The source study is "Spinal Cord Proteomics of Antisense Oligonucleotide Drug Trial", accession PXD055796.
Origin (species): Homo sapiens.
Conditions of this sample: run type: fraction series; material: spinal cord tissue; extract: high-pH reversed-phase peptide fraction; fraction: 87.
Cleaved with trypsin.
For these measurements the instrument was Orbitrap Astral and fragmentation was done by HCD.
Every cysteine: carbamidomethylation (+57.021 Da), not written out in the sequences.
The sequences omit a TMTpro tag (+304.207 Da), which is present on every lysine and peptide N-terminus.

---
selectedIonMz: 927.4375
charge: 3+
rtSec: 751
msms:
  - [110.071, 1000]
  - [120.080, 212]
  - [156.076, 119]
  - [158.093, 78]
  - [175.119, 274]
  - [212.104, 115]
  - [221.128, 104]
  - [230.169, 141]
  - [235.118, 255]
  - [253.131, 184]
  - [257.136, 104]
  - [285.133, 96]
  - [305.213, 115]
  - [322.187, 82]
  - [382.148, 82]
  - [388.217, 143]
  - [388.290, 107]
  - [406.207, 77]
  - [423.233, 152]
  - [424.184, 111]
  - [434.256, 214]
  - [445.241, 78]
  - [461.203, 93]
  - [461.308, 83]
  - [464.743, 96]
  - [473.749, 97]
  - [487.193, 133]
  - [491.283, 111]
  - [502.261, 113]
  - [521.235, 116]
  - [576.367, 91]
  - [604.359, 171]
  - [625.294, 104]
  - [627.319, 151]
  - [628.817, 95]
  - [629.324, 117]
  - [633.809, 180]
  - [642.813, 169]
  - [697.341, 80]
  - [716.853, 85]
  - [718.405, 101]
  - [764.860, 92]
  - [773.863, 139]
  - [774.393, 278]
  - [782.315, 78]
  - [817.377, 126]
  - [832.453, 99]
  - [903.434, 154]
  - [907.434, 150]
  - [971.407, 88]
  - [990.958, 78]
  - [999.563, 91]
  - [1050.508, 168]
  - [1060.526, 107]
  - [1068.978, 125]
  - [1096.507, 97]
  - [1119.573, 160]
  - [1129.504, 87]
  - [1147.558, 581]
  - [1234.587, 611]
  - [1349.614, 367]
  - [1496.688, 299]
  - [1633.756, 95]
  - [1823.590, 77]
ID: EGLNGGGGGGSHFDSPFEFGFTFR (confidence 99%)
PTMs: only the fixed ones
Chemical formula: C120[13C]7H175N31[15N]2O38
Calculated monoisotopic mass: 2779.2951 Da
Mass error: -1.6 ppm
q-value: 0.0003
From protein: DnaJ homolog subfamily B member 6 (DNAJB6, O75190)
Protein positions: 71-94
Protein's organism: Homo sapiens
Assignments:
* 175.12 = y1+ +R
* 322.19 = y2+ +F
* 423.23 = y3+ +T
* 627.32 = y5+ +GF
* 774.39 = y6+ +F
* 903.43 = y7+ +E
* 1050.51 = y8+ +F
* 1234.59 = y10+ +SP
* 1349.61 = y11+ +D
* 1496.69 = y12+ +F
* 434.26 = b1+ +E
* 491.28 = b2+ +G
* 604.36 = b3+ +L
* 718.41 = b4+ +N
* 832.45 = b6+ +GG
* 1060.53 = b10+
* 1147.56 = b11+ +S
* 642.81 = b12++ +H
* 773.86 = b14++ +FD
* 1633.76 = b15+ +S
* 817.38 = b15++
* 158.09 = y1-NH3+
* 406.21 = y3-NH3+
* 633.81 = b12-H2O++
* 764.86 = b14-H2O++
* 1068.98 = b19-NH3++
* 576.37 = a3+
* 1119.57 = a11+
* 285.13 = internal-HF
* 424.18 = internal-FEF
* 461.20 = internal-SPFE
* 487.19 = internal-SHFD
* 521.24 = internal-PFEF
* 110.07 = immonium H
* 120.08 = immonium F
* 305.21 = intact tag